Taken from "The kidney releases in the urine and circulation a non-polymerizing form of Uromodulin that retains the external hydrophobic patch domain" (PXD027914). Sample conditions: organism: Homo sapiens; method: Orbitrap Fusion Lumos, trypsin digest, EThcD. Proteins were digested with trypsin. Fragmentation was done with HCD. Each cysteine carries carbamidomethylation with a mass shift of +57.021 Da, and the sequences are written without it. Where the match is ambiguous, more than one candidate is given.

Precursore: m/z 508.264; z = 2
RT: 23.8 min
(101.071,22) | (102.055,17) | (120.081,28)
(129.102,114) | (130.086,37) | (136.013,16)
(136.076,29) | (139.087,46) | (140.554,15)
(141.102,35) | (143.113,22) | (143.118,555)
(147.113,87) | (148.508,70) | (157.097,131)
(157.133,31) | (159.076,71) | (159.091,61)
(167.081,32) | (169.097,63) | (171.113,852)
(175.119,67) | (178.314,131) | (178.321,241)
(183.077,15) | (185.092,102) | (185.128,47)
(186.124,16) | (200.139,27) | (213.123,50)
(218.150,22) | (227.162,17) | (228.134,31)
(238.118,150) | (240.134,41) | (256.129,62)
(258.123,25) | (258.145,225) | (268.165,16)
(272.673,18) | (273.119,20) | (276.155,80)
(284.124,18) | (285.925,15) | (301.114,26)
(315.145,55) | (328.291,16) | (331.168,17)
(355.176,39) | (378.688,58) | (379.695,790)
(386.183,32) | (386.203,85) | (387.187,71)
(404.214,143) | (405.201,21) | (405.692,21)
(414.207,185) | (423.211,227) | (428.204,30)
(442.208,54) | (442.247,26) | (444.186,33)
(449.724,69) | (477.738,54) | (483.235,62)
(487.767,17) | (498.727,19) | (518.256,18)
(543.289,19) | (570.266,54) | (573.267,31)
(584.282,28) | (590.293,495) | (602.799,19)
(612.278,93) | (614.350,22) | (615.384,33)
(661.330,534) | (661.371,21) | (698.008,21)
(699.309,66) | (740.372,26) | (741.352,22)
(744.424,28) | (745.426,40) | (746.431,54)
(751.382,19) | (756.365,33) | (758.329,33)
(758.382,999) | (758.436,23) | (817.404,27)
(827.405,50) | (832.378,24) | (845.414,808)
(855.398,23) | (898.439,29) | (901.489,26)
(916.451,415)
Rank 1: VASPAWQEK
Match confidence: 0.99
Alternative assignments: nothing close
Formula: C46H70N12O14 | Monoisotopic mass: 1014.5134 Da | Share of listed intensity explained: 81% | Cleavages seen: 8 of 8
Interpreted peaks:
imm. Q: 101.071
imm. E: 102.055
y_1-H2O: 129.102
y_1-NH3: 130.086
int PA-CO: 141.102
a_2: 143.118
y_1: 147.113
int SP-CO: 157.097
int AS: 159.076
imm. W: 159.091
int SP-H2O: 167.081
int PA: 169.097
b_2: 171.113
int SP: 185.092
int ASP-H2O: 238.118
b_3-H2O: 240.134
int ASP: 256.129
int AW: 258.123
b_3: 258.145
y_2: 276.155
int WQ: 315.145
y_5++: 331.168
int PAW: 355.176
y_6++: 379.695
int AWQ: 386.183
y_3-H2O: 386.203
y_3-NH3: 387.187
y_3: 404.214
y_7-H2O++: 414.207
y_7++: 423.211
int SPAW: 442.208
int WQE: 444.186
y_8-H2O++: 449.724
int PAWQ: 483.235
y_4-NH3: 573.267
y_4: 590.293
int PAWQE: 612.278
y_5: 661.330
b_7: 740.372
y_6-NH3: 741.352
y_6: 758.382
y_7-H2O: 827.405
y_7: 845.414
y_8-H2O: 898.439
y_8: 916.451